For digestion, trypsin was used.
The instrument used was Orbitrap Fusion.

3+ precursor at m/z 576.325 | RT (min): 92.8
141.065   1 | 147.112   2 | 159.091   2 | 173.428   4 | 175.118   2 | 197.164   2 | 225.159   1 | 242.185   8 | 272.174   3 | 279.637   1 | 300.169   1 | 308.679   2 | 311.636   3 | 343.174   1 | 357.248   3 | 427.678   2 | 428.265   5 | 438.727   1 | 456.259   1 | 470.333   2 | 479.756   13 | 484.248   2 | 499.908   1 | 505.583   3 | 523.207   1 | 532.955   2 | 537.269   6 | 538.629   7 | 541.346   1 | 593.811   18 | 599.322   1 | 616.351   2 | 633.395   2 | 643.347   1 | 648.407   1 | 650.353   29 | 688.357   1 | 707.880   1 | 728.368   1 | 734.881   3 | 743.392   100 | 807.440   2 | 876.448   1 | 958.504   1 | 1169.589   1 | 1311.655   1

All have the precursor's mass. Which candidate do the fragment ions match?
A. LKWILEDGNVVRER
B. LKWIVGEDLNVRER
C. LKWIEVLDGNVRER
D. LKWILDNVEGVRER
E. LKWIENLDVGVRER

D; LKWILDNVEGVRER.

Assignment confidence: firm
Matched peaks:
175.118,y1
616.351,y5
308.679,y5++
958.504,y8
479.756,y8++
537.269,y9++
593.811,y10++
650.353,y11++
743.392,y12++
807.440,y13++
538.629,y13+++
242.185,b2
428.265,b3
541.346,b4
599.322,y5-NH3
300.169,y5-NH3++
728.368,y6-NH3
1169.589,y10-NH3
734.881,y12-NH3++
225.159,b2-NH3
159.091,Imm-W